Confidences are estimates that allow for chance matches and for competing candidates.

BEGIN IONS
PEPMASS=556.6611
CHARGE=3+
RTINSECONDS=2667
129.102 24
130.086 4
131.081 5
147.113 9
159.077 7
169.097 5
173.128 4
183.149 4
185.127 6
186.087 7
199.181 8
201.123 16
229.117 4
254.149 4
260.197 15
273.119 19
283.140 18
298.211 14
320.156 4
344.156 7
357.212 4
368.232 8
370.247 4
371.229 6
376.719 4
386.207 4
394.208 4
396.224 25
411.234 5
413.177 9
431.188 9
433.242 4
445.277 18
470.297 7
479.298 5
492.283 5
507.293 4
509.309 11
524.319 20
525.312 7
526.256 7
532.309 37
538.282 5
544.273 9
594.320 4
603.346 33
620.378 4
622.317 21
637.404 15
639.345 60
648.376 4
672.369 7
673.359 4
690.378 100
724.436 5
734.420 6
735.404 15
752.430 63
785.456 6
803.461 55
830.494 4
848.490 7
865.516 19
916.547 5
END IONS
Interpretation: DLKPANLLISASGQLK, confident, 99%
Modified residues: none | Molecular formula: C74H130N20O23 | Calculated mass: 1666.9618 Da | Mass error: -0.2 ppm | Explained intensity: 81% | Order not shown by the fragments: D1-L2, P4-N6, G13-Q14
Peak assignments:
| m/z | ion |
|---|---|
| 129.102 | y1-H2O |
| 130.086 | y1-NH3 |
| 131.081 | SA-CO internal |
| 147.113 | y1 |
| 159.077 | SA internal |
| 169.097 | PA internal |
| 186.087 | AN internal |
| 201.123 | a2 |
| 229.117 | b2 |
| 254.149 | b5-H2O 2+ |
| 260.197 | y2 |
| 273.119 | SGQ internal |
| 283.140 | PAN internal |
| 344.156 | ASGQ internal |
| 357.212 | b3 |
| 370.247 | y3-H2O |
| 371.229 | y3-NH3 |
| 376.719 | b7 2+ |
| 396.224 | PANL internal |
| 411.234 | KPAN internal |
| 445.277 | y4 |
| 507.293 | b5-H2O |
| 509.309 | PANLL internal |
| 524.319 | b10-H2O 2+ |
| 532.309 | y5 |
| 603.346 | y6 |
| 622.317 | b6-NH3 |
| 639.345 | b6 |
| 672.369 | y7-H2O |
| 690.378 | y7 |
| 724.436 | a7 |
| 734.420 | b7-H2O |
| 735.404 | b7-NH3 |
| 752.430 | b7 |
| 785.456 | y8-H2O |
| 803.461 | y8 |
| 848.490 | b8-NH3 |
| 865.516 | b8 |
| 916.547 | y9 |

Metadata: Experimental condition: run type: standard. Peptide fragmentation: HCD. Origin: chemical peptide synthesis.